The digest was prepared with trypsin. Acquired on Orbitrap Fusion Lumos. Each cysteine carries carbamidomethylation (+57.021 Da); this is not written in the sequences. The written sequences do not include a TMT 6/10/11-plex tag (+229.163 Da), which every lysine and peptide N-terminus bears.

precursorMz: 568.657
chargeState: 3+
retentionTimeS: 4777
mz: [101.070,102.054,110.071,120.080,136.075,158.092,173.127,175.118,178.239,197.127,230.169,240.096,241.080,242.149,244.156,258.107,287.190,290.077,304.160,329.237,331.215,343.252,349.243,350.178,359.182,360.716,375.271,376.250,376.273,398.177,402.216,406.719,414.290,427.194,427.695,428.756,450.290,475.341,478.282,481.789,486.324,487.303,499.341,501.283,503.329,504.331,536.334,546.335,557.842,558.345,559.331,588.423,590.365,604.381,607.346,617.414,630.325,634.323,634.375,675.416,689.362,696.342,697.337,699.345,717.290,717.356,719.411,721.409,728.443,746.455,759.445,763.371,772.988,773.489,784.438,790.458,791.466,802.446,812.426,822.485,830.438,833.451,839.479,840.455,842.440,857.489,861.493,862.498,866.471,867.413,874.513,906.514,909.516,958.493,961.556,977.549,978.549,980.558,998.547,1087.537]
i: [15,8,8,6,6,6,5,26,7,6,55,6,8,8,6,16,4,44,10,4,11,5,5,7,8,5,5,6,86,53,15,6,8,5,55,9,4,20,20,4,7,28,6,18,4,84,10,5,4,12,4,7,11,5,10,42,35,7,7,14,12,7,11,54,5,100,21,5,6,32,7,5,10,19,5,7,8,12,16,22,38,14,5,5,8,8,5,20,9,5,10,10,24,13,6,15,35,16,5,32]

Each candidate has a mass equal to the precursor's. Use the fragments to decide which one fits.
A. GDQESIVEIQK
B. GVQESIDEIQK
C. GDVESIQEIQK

It is C, GDVESIQEIQK.

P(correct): 99%
Peak annotations:
101.070,Imm-Q
102.054,Imm-E
230.169,cleaved tag
240.096,internal QE-H2O
242.149,internal IQ
244.156,y2-NH3 2+
258.107,internal QE
287.190,b1
376.273,y1
402.216,b2
428.756,y5-H2O 2+
487.303,y2-NH3
501.283,b3
504.331,y2
617.414,y3
630.325,b4
689.362,a5
699.345,b5-H2O
717.356,b5
728.443,y4-H2O
746.455,y4
802.446,a6
812.426,b6-H2O
830.438,b6
857.489,y5-NH3
874.513,y5
958.493,b7
1087.537,b8